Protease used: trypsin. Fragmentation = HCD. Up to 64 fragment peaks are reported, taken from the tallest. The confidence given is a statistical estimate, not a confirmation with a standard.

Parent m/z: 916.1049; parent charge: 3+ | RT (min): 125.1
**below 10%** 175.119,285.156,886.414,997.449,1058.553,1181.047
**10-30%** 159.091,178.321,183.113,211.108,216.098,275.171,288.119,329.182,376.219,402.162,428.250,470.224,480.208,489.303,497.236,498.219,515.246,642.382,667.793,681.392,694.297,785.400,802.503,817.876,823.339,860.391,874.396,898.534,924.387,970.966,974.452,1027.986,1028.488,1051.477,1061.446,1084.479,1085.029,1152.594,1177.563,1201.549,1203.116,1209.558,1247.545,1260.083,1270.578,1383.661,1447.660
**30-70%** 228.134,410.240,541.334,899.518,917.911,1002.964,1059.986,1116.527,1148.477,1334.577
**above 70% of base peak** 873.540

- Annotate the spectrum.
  [(1059.986, "y18 2+"), (228.134, "b2"), (1002.964, "y17 2+"), (1148.477, "y9"), (1334.577, "y11"), (917.911, "y15 2+"), (1116.527, "y19 2+"), (1028.488, "y18-CH4SO 2+ isotope"), (1447.660, "y12"), (288.119, "internal TGE"), (1270.578, "y11-CH4SO"), (924.387, "y7"), (1209.558, "y21 2+"), (515.246, "b5"), (1051.477, "y18-NH3 2+"), (1260.083, "y22 2+"), (1027.986, "y18-CH4SO 2+"), (974.452, "y16 2+"), (694.297, "y5"), (1084.479, "y9-CH4SO"), (970.966, "y17-CH4SO 2+"), (1247.545, "y10"), (1061.446, "y8"), (211.108, "b2-NH3"), (497.236, "b5-H2O"), (874.396, "y14 2+"), (329.182, "b3"), (823.339, "y6"), (498.219, "b5-NH3"), (216.098, "internal NT"), (402.162, "internal NTGE"), (667.793, "y11 2+"), (860.391, "y7-CH4SO"), (1177.563, "y21-CH4SO 2+"), (159.091, "Imm-W"), (1383.661, "y12-CH4SO"), (997.449, "y8-CH4SO"), (175.119, "y1"), (1181.047, "y20 2+"), (285.156, "internal ING")]

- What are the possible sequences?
  LNTGEINGLSNWLSVSHTEGEM[Oxidation]WR
How sure: 99%

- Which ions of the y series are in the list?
  y1, y5, y6, y7, y8, y9, y10, y11, y12, y14, y15, y16, y17, y18, y19, y20, y21 and y22.

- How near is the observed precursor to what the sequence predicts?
  The calculated value is m/z 916.1012, and the resulting error is +4.1 ppm.

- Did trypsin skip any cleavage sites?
  No missed sites.